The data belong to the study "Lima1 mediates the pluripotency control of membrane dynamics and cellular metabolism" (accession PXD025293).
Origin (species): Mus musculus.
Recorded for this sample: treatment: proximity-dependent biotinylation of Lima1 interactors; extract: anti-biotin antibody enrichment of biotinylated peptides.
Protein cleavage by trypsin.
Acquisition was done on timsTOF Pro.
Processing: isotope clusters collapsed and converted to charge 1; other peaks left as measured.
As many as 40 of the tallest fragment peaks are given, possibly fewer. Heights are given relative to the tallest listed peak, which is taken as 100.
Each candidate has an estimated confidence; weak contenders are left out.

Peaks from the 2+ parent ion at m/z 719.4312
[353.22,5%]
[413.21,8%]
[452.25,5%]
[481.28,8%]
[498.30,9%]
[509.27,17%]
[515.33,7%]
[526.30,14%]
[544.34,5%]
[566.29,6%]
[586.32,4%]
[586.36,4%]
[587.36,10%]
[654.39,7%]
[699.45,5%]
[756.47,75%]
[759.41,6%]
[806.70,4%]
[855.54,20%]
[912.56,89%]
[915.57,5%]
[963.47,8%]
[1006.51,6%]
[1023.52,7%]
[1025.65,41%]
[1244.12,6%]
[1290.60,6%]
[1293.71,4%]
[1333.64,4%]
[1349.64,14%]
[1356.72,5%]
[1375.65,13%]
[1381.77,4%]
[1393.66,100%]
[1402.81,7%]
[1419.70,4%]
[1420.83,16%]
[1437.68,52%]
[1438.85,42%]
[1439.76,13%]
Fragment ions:
- y4, 515.33
- y5 +A, 586.36
- y6 +L, 699.45
- y7 +G, 756.47
- y8 +V, 855.54
- y9 +G, 912.56
- y10 +L, 1025.65
- b5, 413.21
- b6 +L, 526.30
- y4-NH3, 498.30
- b6-NH3, 509.27
- b7-NH3, 566.29
Peptide call: GGLGQLGVGLANLLR
Certainty: near certain
PTMs: none
Chemical formula: C63H112N20O18
Bond coverage: 7 of 14
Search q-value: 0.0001
From protein: L-threonine 3-dehydrogenase, mitochondrial (Tdh, Q8K3F7)
Position in protein: 62-76
Neutral mass: 1436.848 Da
Cleavage: one end was not made by the enzyme
Stretches of unproven order: G1-Q5, N12-R15